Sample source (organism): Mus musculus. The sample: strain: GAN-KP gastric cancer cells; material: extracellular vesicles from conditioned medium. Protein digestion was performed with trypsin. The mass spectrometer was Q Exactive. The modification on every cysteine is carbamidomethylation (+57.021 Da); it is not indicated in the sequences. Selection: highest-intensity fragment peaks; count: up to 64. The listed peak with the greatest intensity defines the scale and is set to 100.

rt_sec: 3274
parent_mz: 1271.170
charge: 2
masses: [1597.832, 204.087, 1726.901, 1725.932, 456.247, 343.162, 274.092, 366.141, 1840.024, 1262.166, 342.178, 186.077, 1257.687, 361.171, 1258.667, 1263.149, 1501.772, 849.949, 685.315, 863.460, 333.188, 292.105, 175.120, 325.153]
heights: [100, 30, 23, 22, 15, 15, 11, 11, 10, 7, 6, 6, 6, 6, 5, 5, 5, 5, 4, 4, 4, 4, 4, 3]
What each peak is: y1 175.120, y3 333.188, internal INN 342.178, b4-H2O 343.162, b4 361.171, b5-H2O 456.247, b7-NH3 685.315, y16++ 863.460, y11 1257.687, prec-NH3++ 1262.166, y15 1597.832, y16 1725.932
Plausible peptides:
1) STATINNIKPGADYTITLYAVTGR picked at isotope +1 [fairly high, 90%]
Modified residues: none
Formula: C112H182N30O37
Neutral mass: 2540.325 Da (M+1 peak)